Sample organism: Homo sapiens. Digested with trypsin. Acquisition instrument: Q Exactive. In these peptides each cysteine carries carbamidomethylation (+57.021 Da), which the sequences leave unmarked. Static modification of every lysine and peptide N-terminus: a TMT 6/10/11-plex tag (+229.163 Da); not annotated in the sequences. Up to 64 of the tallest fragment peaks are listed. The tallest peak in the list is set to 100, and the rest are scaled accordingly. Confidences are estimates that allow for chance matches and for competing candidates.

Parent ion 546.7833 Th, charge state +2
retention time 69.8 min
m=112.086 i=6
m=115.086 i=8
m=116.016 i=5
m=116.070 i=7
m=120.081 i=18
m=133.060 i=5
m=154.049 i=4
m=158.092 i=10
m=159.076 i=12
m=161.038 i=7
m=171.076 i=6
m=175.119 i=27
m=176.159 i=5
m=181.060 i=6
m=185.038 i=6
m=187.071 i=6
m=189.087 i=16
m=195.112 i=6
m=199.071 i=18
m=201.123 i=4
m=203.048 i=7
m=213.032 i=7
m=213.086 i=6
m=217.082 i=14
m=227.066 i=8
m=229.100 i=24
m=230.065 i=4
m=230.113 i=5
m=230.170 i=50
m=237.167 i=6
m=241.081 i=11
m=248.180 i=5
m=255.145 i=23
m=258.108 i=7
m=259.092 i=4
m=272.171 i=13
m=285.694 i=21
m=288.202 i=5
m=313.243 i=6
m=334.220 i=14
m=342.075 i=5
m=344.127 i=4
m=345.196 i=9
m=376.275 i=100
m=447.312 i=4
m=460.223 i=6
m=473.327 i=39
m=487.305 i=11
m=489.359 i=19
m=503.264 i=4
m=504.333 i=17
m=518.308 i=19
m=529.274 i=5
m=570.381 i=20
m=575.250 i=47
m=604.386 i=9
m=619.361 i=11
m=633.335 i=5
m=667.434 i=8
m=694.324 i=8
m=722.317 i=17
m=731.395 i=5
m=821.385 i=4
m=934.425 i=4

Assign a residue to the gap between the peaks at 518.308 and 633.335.
They sit 115.027 apart, and that matches aspartate (D) (residue mass 115.027).

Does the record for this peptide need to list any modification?
Negative.

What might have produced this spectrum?
DDDFVPR
Certainty: fairly high

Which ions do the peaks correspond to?
- y1 +R, 175.119
- y2 +P, 272.171
- y4 +FV, 518.308
- y5 +D, 633.335
- b1 +D, 345.196
- b2 +D, 460.223
- b3 +D, 575.250
- b4 +F, 722.317
- b5 +V, 821.385
- y1-NH3, 158.092
- y2-NH3, 255.145
- a4, 694.324
- imm R-NH3, 112.086
- imm F, 120.081
- whole tag, 230.170

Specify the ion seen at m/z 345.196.
m/z 345.196 is due to b1, that is, the first residue (D), charge 1+.